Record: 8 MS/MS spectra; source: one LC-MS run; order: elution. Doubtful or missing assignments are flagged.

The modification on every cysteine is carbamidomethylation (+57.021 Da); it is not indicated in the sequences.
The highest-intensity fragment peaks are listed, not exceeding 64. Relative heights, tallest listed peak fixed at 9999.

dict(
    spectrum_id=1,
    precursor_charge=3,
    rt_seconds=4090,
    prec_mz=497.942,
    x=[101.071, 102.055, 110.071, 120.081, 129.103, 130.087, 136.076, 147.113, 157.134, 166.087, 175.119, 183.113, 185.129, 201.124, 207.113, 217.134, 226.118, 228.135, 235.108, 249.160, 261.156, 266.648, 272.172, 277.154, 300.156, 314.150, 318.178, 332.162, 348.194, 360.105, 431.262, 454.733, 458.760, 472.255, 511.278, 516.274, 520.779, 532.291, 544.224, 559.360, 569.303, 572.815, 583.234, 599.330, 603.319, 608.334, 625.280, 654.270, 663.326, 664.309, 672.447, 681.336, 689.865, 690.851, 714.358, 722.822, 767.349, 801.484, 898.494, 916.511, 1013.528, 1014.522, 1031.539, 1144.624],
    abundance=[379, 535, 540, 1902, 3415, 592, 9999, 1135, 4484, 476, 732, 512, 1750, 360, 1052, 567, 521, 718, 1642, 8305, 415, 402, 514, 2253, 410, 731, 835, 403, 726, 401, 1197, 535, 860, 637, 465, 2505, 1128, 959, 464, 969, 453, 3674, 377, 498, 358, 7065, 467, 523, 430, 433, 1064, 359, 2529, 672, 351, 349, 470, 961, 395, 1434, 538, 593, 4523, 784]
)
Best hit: LYALDDELKLGNK, probability 0.99
PTMs: none; Chemical formula: C67H110N16O22; Intensity explained: 79%; Cleavages seen: 12 of 12; Precursor neutral mass: 1490.804 Da
Assigned peaks: 147.113 [y(1)+ +K], 261.156 [y(2)+ +N], 318.178 [y(3)+ +G], 431.262 [y(4)+ +L], 559.360 [y(5)+ +K], 672.447 [y(6)+ +L], 801.484 [y(7)+ +E], 916.511 [y(8)+ +D], 458.760 [y(8)++], 1031.539 [y(9)+ +D], 516.274 [y(9)++], 1144.624 [y(10)+ +L], 572.815 [y(10)++], 608.334 [y(11)++ +A], 689.865 [y(12)++ +Y], 277.154 [b(2)+ +LY], 348.194 [b(3)+ +A], 129.103 [y(1)-H2O+], 130.087 [y(1)-NH3+], 898.494 [y(8)-H2O+], 1013.528 [y(9)-H2O+], 599.330 [y(11)-H2O++], 249.160 [a(2)+], 157.134 [internal AL-CO], 185.129 [internal AL], 207.113 [internal YA-CO], 235.108 [internal YA], 300.156 [internal ALD], 360.105 [internal DDE], 102.055 [Imm-E], 136.076 [Imm-Y], 1014.522 [y(9)-H2O+ isotope]

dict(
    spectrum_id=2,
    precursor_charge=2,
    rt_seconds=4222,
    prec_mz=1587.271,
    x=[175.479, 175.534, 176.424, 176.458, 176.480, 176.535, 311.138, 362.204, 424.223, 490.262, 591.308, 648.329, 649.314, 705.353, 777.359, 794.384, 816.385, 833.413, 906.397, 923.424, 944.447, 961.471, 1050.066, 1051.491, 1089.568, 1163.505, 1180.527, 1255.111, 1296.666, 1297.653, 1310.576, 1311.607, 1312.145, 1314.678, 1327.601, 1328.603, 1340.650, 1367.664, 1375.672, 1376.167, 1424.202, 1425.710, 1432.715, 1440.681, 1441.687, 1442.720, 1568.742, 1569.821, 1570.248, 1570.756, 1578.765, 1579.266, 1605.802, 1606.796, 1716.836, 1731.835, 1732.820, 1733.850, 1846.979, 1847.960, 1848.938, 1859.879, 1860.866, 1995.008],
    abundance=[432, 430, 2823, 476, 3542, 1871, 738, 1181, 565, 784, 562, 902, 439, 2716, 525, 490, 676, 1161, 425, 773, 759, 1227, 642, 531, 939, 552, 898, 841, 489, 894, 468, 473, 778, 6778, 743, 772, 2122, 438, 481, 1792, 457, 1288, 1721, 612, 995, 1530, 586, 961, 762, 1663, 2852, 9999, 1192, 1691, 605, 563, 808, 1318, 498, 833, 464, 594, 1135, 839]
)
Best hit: FYLAGNQEQEFLQYQPQKQQGGTQSQK, probability 0.99
PTMs: none; Chemical formula: C140H209N39O46; Intensity explained: 64%; Cleavages seen: 19 of 26; Precursor neutral mass: 3172.527 Da
Assigned peaks: 362.204 [y(3)+ +SQK], 490.262 [y(4)+ +Q], 591.308 [y(5)+ +T], 648.329 [y(6)+ +G], 705.353 [y(7)+ +G], 833.413 [y(8)+ +Q], 961.471 [y(9)+ +Q], 1089.568 [y(10)+ +K], 1314.678 [y(12)+ +PQ], 1442.720 [y(13)+ +Q], 1605.802 [y(14)+ +Y], 1733.850 [y(15)+ +Q], 1375.672 [y(24)++], 311.138 [b(2)+ +FY], 424.223 [b(3)+ +L], 794.384 [b(7)+], 923.424 [b(8)+ +E], 1051.491 [b(9)+ +Q], 1180.527 [b(10)+ +E], 1327.601 [b(11)+ +F], 1440.681 [b(12)+ +L], 1568.742 [b(13)+ +Q], 1859.879 [b(15)+ +YQ], 816.385 [y(8)-NH3+], 944.447 [y(9)-NH3+], 1296.666 [y(12)-H2O+], 1297.653 [y(12)-NH3+], 1425.710 [y(13)-NH3+], 1716.836 [y(15)-NH3+], 777.359 [b(7)-NH3+], 906.397 [b(8)-NH3+], 1163.505 [b(10)-NH3+], 1310.576 [b(11)-NH3+], 1441.687 [b(25)-NH3++], 1578.765 [p-NH3++], 1328.603 [b(11)+ isotope], 1579.266 [p-NH3++ isotope], 1606.796 [y(14)+ isotope]

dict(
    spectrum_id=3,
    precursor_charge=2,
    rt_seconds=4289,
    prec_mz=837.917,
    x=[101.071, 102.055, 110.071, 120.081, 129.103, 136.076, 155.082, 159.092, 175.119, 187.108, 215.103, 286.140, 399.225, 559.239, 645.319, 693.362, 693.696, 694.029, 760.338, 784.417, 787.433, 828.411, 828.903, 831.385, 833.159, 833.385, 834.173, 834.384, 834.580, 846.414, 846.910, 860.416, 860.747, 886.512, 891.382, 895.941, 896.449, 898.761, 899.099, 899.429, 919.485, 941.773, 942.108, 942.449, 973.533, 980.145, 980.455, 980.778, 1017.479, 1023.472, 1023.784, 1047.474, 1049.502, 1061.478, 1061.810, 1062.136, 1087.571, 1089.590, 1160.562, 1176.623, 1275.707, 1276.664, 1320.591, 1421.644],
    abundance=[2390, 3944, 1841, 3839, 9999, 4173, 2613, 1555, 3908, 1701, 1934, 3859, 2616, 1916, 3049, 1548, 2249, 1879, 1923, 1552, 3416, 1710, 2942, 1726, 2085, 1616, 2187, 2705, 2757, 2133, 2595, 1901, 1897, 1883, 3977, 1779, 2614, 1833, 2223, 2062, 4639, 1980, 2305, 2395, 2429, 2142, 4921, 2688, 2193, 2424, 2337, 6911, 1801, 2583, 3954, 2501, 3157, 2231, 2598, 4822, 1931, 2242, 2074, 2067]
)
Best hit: DVTGSQNSVEIDALAR, probability 0.90
PTMs: none; Chemical formula: C68H115N21O28; Intensity explained: 13%; Cleavages seen: 5 of 15; Precursor neutral mass: 1673.819 Da
Assigned peaks: 175.119 [y(1)+ +R], 787.433 [y(7)+], 973.533 [y(9)+ +SV], 1087.571 [y(10)+ +N], 215.103 [b(2)+ +DV], 187.108 [a(2)+], 101.071 [Imm-Q], 102.055 [Imm-E]

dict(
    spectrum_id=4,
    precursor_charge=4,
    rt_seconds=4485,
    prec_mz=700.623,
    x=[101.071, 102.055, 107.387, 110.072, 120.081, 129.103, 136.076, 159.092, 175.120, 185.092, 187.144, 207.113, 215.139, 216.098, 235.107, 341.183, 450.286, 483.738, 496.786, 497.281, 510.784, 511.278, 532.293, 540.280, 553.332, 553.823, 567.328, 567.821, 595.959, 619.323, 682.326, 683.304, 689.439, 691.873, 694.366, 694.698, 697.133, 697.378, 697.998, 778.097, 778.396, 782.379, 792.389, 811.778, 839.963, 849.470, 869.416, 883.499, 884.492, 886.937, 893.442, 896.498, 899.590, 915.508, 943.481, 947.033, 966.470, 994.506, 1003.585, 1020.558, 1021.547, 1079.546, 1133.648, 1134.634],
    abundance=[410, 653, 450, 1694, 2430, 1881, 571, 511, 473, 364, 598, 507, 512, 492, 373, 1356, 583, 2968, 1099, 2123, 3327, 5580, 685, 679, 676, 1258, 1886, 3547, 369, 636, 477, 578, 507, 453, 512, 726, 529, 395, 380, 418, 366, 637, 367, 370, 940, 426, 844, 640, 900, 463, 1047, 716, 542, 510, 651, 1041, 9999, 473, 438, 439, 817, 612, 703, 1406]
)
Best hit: FSTNENTLTLGTQHQLDPLTTLKAR, probability 0.90
PTMs: none; Chemical formula: C121H199N35O41; Intensity explained: 17%; Cleavages seen: 9 of 24; Precursor neutral mass: 2798.463 Da
Assigned peaks: 175.120 [y(1)+ +R], 689.439 [y(6)+], 450.286 [y(8)++ +PL], 839.963 [y(15)++], 896.498 [y(16)++ +L], 947.033 [y(17)++ +T], 1003.585 [y(18)++ +L], 235.107 [b(2)+ +FS], 893.442 [b(16)++], 207.113 [a(2)+], 101.071 [Imm-Q], 102.055 [Imm-E], 110.072 [Imm-H], 120.081 [Imm-F]

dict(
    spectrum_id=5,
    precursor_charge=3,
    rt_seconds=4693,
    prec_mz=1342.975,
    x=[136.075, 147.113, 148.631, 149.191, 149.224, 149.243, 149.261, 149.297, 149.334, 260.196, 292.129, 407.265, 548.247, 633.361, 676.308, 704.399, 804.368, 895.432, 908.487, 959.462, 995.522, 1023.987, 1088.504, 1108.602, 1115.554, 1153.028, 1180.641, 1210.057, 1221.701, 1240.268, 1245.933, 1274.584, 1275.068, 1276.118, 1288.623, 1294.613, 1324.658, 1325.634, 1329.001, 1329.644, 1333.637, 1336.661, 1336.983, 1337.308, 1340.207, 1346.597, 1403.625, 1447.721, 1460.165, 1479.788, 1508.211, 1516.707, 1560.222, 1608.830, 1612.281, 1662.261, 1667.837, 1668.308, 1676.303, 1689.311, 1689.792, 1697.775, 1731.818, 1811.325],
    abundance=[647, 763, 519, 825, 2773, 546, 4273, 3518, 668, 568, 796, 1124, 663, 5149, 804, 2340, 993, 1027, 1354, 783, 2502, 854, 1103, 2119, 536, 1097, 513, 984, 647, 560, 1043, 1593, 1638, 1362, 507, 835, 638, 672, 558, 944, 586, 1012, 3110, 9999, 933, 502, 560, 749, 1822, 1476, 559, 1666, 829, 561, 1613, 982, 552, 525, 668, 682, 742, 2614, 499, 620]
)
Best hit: YQQQQQGGSQSQKGKQQEEENEGSNILSGFAPEFLK, probability 0.99
PTMs: none; Chemical formula: C171H264N50O63; Intensity explained: 70%; Cleavages seen: 24 of 35; Precursor neutral mass: 4025.903 Da
Assigned peaks: 147.113 [y(1)+ +K], 260.196 [y(2)+ +L], 407.265 [y(3)+ +F], 633.361 [y(5)+ +PE], 704.399 [y(6)+ +A], 908.487 [y(8)+ +GF], 995.522 [y(9)+ +S], 1108.602 [y(10)+ +L], 1221.701 [y(11)+ +I], 1479.788 [y(14)+ +GSN], 1608.830 [y(15)+ +E], 1276.118 [y(23)++], 1447.721 [y(26)++ +SQK], 1612.281 [y(30)++], 1676.303 [y(31)++ +Q], 1245.933 [y(34)+++ +QQQ], 1288.623 [y(35)+++ +Q], 292.129 [b(2)+ +YQ], 548.247 [b(4)+ +QQ], 676.308 [b(5)+ +Q], 804.368 [b(6)+ +Q], 895.432 [b(16)++], 959.462 [b(17)++ +Q], 1023.987 [b(18)++ +E], 1088.504 [b(19)++ +E], 1153.028 [b(20)++ +E], 1210.057 [b(21)++ +N], 1274.584 [b(22)++ +E], 1346.597 [b(24)++ +GS], 1403.625 [b(25)++ +N], 1460.165 [b(26)++ +I], 1516.707 [b(27)++ +L], 1560.222 [b(28)++ +S], 1662.261 [b(30)++ +GF], 1697.775 [b(31)++ +A], 1731.818 [y(32)-NH3++], 1508.211 [b(27)-NH3++], 1336.983 [p-H2O+++], 1337.308 [p-NH3+++], 136.075 [Imm-Y]

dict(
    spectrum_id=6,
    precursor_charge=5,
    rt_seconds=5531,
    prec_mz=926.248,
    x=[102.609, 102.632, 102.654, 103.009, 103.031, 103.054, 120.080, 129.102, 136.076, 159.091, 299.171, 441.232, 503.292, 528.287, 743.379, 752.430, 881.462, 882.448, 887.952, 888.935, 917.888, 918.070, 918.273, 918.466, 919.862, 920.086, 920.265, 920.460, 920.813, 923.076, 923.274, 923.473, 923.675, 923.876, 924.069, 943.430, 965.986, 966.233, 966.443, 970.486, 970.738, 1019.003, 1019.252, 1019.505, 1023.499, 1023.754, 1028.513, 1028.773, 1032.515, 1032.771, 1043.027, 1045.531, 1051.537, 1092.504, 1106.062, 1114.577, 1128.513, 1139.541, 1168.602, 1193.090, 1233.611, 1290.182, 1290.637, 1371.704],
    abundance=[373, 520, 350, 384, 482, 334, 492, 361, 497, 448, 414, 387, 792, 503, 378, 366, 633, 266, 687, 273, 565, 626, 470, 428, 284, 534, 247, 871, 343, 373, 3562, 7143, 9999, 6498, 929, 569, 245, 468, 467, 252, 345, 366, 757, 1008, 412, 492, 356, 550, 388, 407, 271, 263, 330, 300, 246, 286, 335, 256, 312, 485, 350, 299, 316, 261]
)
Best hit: RPSYTNGPQEIYIQQGKGIFGMIYPGCPSTFEEPQQPQQR, probability 0.60 or none of these, probability 0.40
Precursor neutral mass: 4626.204 Da
Assigned peaks: 528.287 [y(4)+], 881.462 [y(7)+ +PQQ], 441.232 [y(7)++], 1139.541 [y(9)+ +EE], 943.430 [y(16)++], 1233.611 [b(22)++], 1290.182 [b(23)++ +I], 1371.704 [b(24)++ +Y], 1019.505 [b(27)+++ +PGC], 120.080 [Imm-F], 136.076 [Imm-Y]

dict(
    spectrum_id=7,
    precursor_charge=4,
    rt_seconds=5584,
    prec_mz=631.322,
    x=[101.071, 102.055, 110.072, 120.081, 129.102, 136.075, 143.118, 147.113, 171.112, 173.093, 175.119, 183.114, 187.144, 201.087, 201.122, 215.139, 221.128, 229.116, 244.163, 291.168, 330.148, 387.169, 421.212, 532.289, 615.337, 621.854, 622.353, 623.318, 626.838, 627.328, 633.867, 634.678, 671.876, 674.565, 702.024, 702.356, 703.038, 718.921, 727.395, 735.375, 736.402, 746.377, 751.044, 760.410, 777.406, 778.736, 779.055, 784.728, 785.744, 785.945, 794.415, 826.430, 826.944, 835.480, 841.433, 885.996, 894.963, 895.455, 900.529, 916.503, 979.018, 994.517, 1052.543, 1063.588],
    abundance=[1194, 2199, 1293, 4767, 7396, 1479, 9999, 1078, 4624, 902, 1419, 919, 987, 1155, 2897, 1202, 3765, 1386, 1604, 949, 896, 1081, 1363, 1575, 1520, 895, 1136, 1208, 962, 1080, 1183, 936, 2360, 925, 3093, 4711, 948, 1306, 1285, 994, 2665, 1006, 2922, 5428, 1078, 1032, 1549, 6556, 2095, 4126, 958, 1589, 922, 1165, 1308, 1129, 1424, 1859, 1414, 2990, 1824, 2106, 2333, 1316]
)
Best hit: AVTFSDLHTEEGIKSLDQFLSGK, probability 0.90
PTMs: none; Chemical formula: C112H176N28O38; Intensity explained: 48%; Cleavages seen: 10 of 22; Precursor neutral mass: 2521.259 Da
Assigned peaks: 147.113 [y(1)+ +K], 291.168 [y(3)+ +SG], 794.415 [y(7)+], 994.517 [y(9)+ +SL], 826.430 [y(15)++], 894.963 [y(16)++ +H], 634.678 [y(17)+++ +L], 1052.543 [y(19)++ +SD], 702.024 [y(19)+++], 751.044 [y(20)+++ +F], 784.728 [y(21)+++ +T], 171.112 [b(2)+ +AV], 129.102 [y(1)-H2O+], 143.118 [a(2)+], 244.163 [a(3)+], 841.433 [p+++], 101.071 [Imm-Q], 102.055 [Imm-E], 110.072 [Imm-H], 120.081 [Imm-F], 702.356 [y(19)+++ isotope]

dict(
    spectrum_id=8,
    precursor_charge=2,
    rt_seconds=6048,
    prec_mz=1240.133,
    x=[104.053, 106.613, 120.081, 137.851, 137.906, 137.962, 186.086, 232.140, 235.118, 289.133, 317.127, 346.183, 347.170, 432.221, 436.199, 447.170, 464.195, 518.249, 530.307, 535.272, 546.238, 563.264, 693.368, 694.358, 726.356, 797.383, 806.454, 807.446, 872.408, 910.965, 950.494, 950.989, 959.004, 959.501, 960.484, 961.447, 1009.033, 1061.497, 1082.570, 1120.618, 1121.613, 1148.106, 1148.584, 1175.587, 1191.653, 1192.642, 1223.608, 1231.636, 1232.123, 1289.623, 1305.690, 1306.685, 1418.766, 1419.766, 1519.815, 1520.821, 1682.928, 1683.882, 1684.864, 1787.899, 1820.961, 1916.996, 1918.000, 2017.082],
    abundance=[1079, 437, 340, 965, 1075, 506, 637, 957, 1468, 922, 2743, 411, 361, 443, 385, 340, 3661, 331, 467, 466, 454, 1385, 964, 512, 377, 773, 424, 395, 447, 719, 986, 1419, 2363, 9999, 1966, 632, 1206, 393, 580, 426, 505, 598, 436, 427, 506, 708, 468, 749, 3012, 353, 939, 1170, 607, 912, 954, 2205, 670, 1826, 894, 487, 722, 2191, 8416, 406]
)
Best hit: NAMFVPHYTLNANSIIYALNGR, probability 0.99
PTMs: none; Chemical formula: C112H171N31O31S; Intensity explained: 40%; Cleavages seen: 15 of 21; Precursor neutral mass: 2478.251 Da
Assigned peaks: 232.140 [y(2)+ +GR], 346.183 [y(3)+ +N], 530.307 [y(5)+ +AL], 693.368 [y(6)+ +Y], 806.454 [y(7)+ +I], 1120.618 [y(10)+ +NSI], 1191.653 [y(11)+ +A], 1305.690 [y(12)+ +N], 1418.766 [y(13)+ +L], 1519.815 [y(14)+ +T], 1916.996 [y(17)+ +PHY], 959.004 [y(17)++], 186.086 [b(2)+ +NA], 317.127 [b(3)+ +M], 464.195 [b(4)+ +F], 563.264 [b(5)+ +V], 797.383 [b(7)+ +PH], 1061.497 [b(9)+ +YT], 950.494 [y(17)-NH3++], 447.170 [b(4)-NH3+], 546.238 [b(5)-NH3+], 289.133 [a(3)+], 436.199 [a(4)+], 535.272 [a(5)+], 726.356 [internal PHYTLN], 104.053 [Imm-M], 120.081 [Imm-F], 950.989 [y(17)-NH3++ isotope], 1121.613 [y(10)+ isotope], 1306.685 [y(12)+ isotope], 1419.766 [y(13)+ isotope]

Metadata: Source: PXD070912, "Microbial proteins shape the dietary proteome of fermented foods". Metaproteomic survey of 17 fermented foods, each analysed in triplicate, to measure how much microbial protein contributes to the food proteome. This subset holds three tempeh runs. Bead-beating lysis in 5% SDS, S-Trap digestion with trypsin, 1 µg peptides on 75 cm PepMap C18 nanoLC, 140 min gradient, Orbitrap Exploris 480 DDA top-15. Conditions of this sample: material: tempeh; extract: SDS lysate, S-Trap tryptic peptides. The peptides result from digestion with trypsin. MS2 spectra: HCD, acquired on Orbitrap Exploris 480.